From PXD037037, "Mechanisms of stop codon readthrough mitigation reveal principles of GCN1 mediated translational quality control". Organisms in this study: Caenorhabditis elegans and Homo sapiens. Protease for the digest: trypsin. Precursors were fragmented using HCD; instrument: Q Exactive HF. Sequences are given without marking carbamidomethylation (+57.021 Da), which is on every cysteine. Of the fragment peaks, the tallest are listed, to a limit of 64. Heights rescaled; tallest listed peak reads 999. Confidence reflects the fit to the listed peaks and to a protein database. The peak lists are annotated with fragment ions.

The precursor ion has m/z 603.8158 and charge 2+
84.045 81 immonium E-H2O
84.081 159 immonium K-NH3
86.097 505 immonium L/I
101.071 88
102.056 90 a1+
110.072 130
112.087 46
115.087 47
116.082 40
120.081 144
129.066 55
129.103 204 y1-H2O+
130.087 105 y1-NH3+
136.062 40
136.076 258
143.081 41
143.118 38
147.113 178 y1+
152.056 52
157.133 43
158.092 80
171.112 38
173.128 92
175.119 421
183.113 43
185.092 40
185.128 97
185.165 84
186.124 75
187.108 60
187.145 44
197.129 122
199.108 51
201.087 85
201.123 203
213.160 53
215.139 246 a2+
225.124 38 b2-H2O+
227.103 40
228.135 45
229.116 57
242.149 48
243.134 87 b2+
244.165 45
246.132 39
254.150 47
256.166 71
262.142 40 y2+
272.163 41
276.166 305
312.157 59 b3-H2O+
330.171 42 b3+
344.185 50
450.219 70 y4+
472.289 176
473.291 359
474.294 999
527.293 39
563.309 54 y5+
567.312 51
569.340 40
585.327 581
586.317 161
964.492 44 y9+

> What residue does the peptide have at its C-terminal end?
Lysine, K.

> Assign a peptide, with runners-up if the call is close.
1) EISSNIISTDK, confident, 99%

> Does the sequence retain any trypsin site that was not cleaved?
None.

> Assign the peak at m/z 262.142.
The peak at m/z 262.142 comes from y2+, that is, the last 2 residues (DK), charge 1+.

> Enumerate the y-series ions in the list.
y1, y2, y4, y5 and y9.